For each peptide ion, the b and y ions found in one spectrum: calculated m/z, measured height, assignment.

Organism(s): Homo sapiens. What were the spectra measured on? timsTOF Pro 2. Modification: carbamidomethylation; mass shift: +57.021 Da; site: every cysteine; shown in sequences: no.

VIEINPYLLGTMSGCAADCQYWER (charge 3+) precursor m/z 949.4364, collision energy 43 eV
342.202[34] <b3> | 455.286[24] <b4> | 471.200[44] <y6 2+> | 490.241[27] <y3> | 528.714[39] <y7 2+> | 569.329[15] <b5> | 599.751[14] <y9 2+> | 653.304[65] <y4> | 666.382[18] <b6> | 781.363[15] <y5> |
829.445[100] <b7> | 941.393[18] <y6> | 942.529[6] <b8> | 1055.614[6] <b9> | 1056.420[7] <y7> | 1112.635[6] <b10> | 1127.458[7] <y8> | 1139.490[41] <y19 2+> | 1213.683[6] <b11> | 1358.525[14] <y10> |
1502.579[6] <y12> | 1633.619[14] <y13>

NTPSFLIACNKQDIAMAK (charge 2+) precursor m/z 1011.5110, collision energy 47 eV
349.190[72] <y3> | 400.183[35] <b4> | 420.228[100] <y4> | 533.312[68] <y5> | 547.251[99] <b5> | 648.339[21] <y6> | 660.335[47] <b6> | 776.397[34] <y7> | 844.456[49] <b8> | 904.492[28] <y8> |
1004.487[49] <b9> | 1018.535[21] <y9> | 1178.566[10] <y10> | 1249.603[22] <y11> | 1362.687[10] <y12> | 1374.683[10] <b12> | 1475.771[21] <y13> | 1602.794[19] <b14> | 1622.839[28] <y14>

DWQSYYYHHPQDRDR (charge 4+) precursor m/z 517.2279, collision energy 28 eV
290.146[25] <y2> | 302.114[90] <b2> | 345.170[46] <y5 2+> | 393.696[100] <y6 2+> | 430.172[30] <b3> | 446.247[40] <y3> | 462.226[62] <y7 2+> | 530.755[82] <y8 2+> | 612.287[74] <y9 2+> | 689.286[23] <b10 2+> |
693.819[49] <y10 2+> | 775.350[50] <y11 2+> | 786.385[32] <y6> | 818.866[15] <y12 2+> | 1223.566[18] <y9>

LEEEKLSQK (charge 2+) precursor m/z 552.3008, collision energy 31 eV
275.171[70] <y2> | 362.203[70] <y3> | 372.177[84] <b3> | 475.287[87] <y4> | 603.382[33] <y5> | 629.314[100] <b5> | 732.425[20] <y6> | 742.398[32] <b6> | 829.430[71] <b7> | 861.468[61] <y7> |
957.489[17] <b8> | 990.510[87] <y8>

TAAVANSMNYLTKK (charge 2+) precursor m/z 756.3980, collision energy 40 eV
244.129[93] <b3> | 275.208[11] <y2> | 343.198[44] <b4> | 414.235[14] <b5> | 489.340[40] <y4> | 528.278[62] <b6> | 615.310[26] <b7> | 766.446[12] <y6> | 897.486[24] <y7> | 984.518[12] <y8> |
1023.456[32] <b10> | 1098.561[100] <y9> | 1169.598[36] <y10> | 1268.667[33] <y11>

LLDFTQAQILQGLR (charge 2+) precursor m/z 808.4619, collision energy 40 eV
227.175[50] <b2> | 288.203[30] <y2> | 342.202[36] <b3> | 345.224[19] <y3> | 473.283[56] <y4> | 489.271[16] <b4> | 586.367[61] <y5> | 590.318[100] <b5> | 699.451[33] <y6> | 718.377[7] <b6> |
789.414[8] <b7> | 827.510[56] <y7> | 898.547[69] <y8> | 917.473[26] <b8> | 1026.605[55] <y9> | 1030.557[15] <b9> | 1127.653[61] <y10> | 1143.641[41] <b10> | 1274.722[39] <y11> | 1389.749[36] <y12>

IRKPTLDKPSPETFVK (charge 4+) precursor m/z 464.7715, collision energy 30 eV
246.181[38] <y2> | 270.192[54] <b2> | 360.700[28] <y6 2+> | 393.250[56] <y3> | 398.287[64] <b3> | 404.216[38] <y7 2+> | 412.753[100] <b7 2+> | 452.742[56] <y8 2+> | 476.801[69] <b8 2+> | 494.297[48] <y4> |
525.327[22] <b9 2+> | 568.843[96] <b10 2+> | 596.388[97] <b5> | 623.340[25] <y5> | 681.891[67] <b12 2+> | 709.472[74] <b6> | 720.393[38] <y6> | 732.414[15] <b13 2+> | 824.499[74] <b7> | 904.477[12] <y8> |
952.594[24] <b8> | 1032.572[44] <y9> | 1049.647[64] <b9> | 1136.679[11] <b10>

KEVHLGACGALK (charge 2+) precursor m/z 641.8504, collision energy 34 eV
357.213[89] <b3> | 388.255[85] <y4> | 494.272[100] <b4> | 548.286[43] <y5> | 607.356[57] <b5> | 619.323[83] <y6> | 676.345[88] <y7> | 735.415[49] <b7> | 789.429[35] <y8> | 895.445[52] <b8> |
926.488[82] <y9> | 952.467[40] <b9> | 1023.504[15] <b10> | 1025.556[40] <y10> | 1136.588[32] <b11> | 1154.599[62] <y11>

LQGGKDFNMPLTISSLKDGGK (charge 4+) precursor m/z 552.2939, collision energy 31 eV
242.150[44] <b2> | 261.156[44] <y3> | 376.183[47] <y4> | 396.217[49] <y8 2+> | 430.717[61] <b8 2+> | 484.288[12] <b5> | 503.282[12] <y10 2+> | 504.278[51] <y5> | 544.763[11] <b10 2+> | 559.824[36] <y11 2+> |
617.362[42] <y6> | 704.394[30] <y7> | 791.426[88] <y8> | 904.510[52] <y9> | 1005.557[100] <y10> | 1118.642[53] <y11> | 1215.694[12] <y12>